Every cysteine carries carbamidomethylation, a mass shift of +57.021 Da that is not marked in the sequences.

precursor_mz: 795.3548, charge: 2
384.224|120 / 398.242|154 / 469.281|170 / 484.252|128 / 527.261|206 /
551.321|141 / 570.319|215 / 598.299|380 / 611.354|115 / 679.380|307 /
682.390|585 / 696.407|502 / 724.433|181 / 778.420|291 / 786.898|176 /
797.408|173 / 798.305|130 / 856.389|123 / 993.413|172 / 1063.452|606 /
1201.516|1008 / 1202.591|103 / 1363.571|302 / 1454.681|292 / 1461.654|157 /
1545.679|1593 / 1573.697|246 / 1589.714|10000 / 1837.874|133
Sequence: [+26.0157]-TVYHAEEVQCDGR
P(correct): 30%
Measured neutral mass: 1588.695 Da
Interpreted peaks: b4 (527.261) | b5 (598.299) | b7 (856.389) | y9 (1063.452) | y11 (1363.571) | precursor (1589.714)

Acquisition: The origin of the sample is Homo sapiens. The study examines how metabolic syndrome relates to restenosis after stenting in peripheral arterial disease, profiling the proteome and lysine 2-hydroxyisobutyrylation (Khib) in human femoral artery tissue. Whole-proteome and Khib-modified peptide analyses were performed on restenotic vessels from patients with and without metabolic syndrome. The protease used was trypsin. MS instrument: timsTOF Pro. Processing: isotope clusters collapsed and converted to charge 1; other peaks left as measured.